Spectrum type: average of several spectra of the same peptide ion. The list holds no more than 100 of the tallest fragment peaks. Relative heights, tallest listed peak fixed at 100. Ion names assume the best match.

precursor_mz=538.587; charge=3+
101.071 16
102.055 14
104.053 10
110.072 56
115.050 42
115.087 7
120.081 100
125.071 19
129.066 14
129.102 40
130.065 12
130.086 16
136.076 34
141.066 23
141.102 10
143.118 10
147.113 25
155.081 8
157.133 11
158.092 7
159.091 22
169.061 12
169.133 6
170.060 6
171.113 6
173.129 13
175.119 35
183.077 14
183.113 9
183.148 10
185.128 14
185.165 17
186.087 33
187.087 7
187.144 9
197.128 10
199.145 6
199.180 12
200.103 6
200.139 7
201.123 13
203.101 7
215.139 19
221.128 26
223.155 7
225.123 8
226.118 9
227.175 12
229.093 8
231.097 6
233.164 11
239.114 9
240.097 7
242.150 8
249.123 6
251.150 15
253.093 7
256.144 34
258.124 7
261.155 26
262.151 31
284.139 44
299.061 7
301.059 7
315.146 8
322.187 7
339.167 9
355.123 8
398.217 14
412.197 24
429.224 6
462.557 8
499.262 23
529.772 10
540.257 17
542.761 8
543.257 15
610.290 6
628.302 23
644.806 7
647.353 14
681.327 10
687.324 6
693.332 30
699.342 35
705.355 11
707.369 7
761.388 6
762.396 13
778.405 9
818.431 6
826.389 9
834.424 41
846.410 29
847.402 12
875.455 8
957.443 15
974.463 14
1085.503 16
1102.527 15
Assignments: {"147.113": "y1", "261.155": "y2", "398.217": "y3", "499.262": "y4", "628.302": "y5", "699.342": "y6", "846.410": "y7", "974.463": "y8", "1102.527": "y9", "644.806": "y10++", "693.332": "y11++", "462.557": "y11+++", "115.050": "b1", "229.093": "b2", "129.102": "y1-H2O", "130.086": "y1-NH3", "610.290": "y5-H2O", "681.327": "y6-H2O", "957.443": "y8-NH3", "1085.503": "y9-NH3", "542.761": "y9-H2O++", "543.257": "y9-NH3++", "412.197": "internal PWQ", "540.257": "internal PWQQ", "687.324": "internal PWQQF", "101.071": "Imm-Q", "102.055": "Imm-E", "110.072": "Imm-H", "120.081": "Imm-F", "159.091": "Imm-W", "847.402": "y7 13C"}
Proposed peptide: (carb)-ANPWQQFAETHNK, very high
Formula: C71H100N22O22
Monoisotopic mass: 1612.7383 Da
Matched intensity: 44%
Bonds covered: 12 of 12

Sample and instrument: The material is from Escherichia coli. Fragmentation technique: HCD.